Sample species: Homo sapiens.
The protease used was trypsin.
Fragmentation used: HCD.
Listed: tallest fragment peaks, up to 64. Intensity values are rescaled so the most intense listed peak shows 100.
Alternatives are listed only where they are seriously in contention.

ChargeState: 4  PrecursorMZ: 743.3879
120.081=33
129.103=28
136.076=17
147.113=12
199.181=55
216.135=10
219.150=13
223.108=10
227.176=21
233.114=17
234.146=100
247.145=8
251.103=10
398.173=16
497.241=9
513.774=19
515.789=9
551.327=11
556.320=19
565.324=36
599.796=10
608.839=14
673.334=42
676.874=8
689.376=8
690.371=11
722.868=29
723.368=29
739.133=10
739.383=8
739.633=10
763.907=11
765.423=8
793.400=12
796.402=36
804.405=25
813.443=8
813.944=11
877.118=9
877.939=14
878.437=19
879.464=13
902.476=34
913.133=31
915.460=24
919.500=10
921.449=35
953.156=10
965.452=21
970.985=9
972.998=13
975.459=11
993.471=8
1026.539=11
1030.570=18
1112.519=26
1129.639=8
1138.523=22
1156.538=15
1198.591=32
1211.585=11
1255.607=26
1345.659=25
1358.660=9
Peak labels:
- 147.113: y1
- 234.146: y2
- 765.423: y6
- 879.464: y7
- 1026.539: y8
- 513.774: y8²⁺
- 1198.591: y10
- 599.796: y10²⁺
- 1345.659: y11
- 673.334: y11²⁺
- 722.868: y12²⁺
- 796.402: y13²⁺
- 877.939: y14²⁺
- 921.449: y15²⁺
- 970.985: y16²⁺
- 877.118: y21³⁺
- 915.460: y22³⁺
- 953.156: y23³⁺
- 227.176: b2
- 902.476: b7
- 1030.570: b8
- 515.789: b8²⁺
- 1129.639: b9
- 565.324: b9²⁺
- 608.839: b10²⁺
- 690.371: b11²⁺
- 763.907: b12²⁺
- 813.443: b13²⁺
- 972.998: b16²⁺
- 913.133: b22³⁺
- 129.103: y1-H2O
- 216.135: y2-H2O
- 556.320: b9-H2O²⁺
- 199.181: a2
- 739.133: precursor-NH3⁴⁺
- 219.150: internal FV-CO
- 223.108: internal SY-CO
- 247.145: internal FV
- 251.103: internal SY
- 398.173: internal SYF
- 497.241: internal VSYF
- 120.081: imm. F
- 136.076: imm. Y
- 723.368: y12²⁺ M+1
- 739.383: precursor-NH3⁴⁺ M+1
- 739.633: precursor-NH3⁴⁺ M+2
- 813.944: b13²⁺ M+1
- 878.437: y14²⁺ M+1
What it could be: {"IIDQRFEKVSYFVFGDFNFRLDSK": "high"}
PTMs: none
Molecular formula: C140H204N34O38
Calculated mass: 2969.5076 Da
Precursor mass error: +5.0 ppm
Explained intensity: 80%
Bond coverage: 16 of 23
Organism: Homo sapiens
Precursor neutral mass: 2969.522 Da